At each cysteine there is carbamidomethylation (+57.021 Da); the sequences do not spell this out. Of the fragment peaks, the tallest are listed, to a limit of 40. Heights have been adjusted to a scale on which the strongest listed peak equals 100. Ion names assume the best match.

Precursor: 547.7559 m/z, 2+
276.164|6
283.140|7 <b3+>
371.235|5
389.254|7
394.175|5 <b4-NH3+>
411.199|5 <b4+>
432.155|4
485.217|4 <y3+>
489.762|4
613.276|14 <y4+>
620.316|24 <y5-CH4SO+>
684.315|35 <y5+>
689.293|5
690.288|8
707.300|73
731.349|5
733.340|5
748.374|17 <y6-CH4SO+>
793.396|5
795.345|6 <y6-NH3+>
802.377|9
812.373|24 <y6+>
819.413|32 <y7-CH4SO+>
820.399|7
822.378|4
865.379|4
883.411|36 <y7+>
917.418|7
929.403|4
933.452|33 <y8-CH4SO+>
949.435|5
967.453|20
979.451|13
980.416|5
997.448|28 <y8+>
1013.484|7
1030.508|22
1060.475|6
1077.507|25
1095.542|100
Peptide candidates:
1. PNAQAQM(ox)YR - confident
Chemical formula: C45H71N15O15S
Calculated mass: 1093.4975 Da
Precursor error: -0.2 ppm
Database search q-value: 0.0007
Stretches of unproven order: M7-R9

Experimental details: Sample from Mus musculus. Camk2a+ excitatory neurons in mice were labelled in vivo with a cell-type-specific BONCAT tool (mutant PheRS expressed under Camk2a-Cre), brain regions were dissected, and labelled nascent proteins were enriched and analysed by LC-MS. These runs compare cortex from a BONCAT transgenic mouse with a wild-type background control to identify labelled neuronal proteins. Sample details: extract: BONCAT-labelled protein enrichment (DBCO beads). The proteins had been digested by trypsin. Measured on timsTOF Pro.